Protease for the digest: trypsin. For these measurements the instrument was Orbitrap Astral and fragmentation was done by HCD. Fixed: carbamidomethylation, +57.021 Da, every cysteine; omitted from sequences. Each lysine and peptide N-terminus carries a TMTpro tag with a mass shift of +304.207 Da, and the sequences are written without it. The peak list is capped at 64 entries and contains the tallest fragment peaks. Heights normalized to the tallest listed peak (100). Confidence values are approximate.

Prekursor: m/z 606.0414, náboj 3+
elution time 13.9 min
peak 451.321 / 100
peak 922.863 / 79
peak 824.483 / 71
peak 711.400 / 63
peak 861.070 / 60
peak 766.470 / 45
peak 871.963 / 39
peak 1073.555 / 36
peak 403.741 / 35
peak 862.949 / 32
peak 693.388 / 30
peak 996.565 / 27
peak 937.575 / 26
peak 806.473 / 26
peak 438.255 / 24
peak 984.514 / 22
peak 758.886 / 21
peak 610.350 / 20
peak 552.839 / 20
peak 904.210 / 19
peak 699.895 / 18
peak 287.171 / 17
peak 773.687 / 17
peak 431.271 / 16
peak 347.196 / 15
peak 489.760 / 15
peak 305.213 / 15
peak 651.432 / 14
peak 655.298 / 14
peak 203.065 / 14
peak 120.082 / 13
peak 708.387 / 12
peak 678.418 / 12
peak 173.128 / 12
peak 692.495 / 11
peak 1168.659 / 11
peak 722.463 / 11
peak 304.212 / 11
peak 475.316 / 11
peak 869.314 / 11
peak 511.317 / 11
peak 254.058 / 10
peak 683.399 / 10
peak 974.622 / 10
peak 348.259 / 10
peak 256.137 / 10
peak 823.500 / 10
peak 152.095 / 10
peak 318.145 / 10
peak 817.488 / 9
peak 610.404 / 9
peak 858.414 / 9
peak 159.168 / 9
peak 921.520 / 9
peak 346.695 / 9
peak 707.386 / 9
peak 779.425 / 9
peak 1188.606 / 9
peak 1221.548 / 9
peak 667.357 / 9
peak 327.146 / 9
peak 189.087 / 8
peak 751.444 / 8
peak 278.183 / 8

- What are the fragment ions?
  451.321: y1+; 651.432: y3+; 766.470: y4+; 610.350: b3+; 711.400: b4+; 824.483: b5+; 937.575: b6+; 431.271: y5-H2O++; 974.622: y6-H2O+; 693.388: b4-H2O+; 806.473: b5-H2O+; 348.259: a1+; 511.317: a2+; 305.213: cleaved tag

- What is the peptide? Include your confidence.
  AYATLILDSIK - 99%

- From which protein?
  Sacsin (SACS, Q9NZJ4), residues 504 to 514.

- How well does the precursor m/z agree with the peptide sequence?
  m/z (calc) = 606.0407; error = +1.1 ppm.

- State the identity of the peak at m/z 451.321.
  The peak at m/z 451.321 is y1+: the last residue (K), charge 1+.

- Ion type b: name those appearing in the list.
  b3, b4, b5 and b6.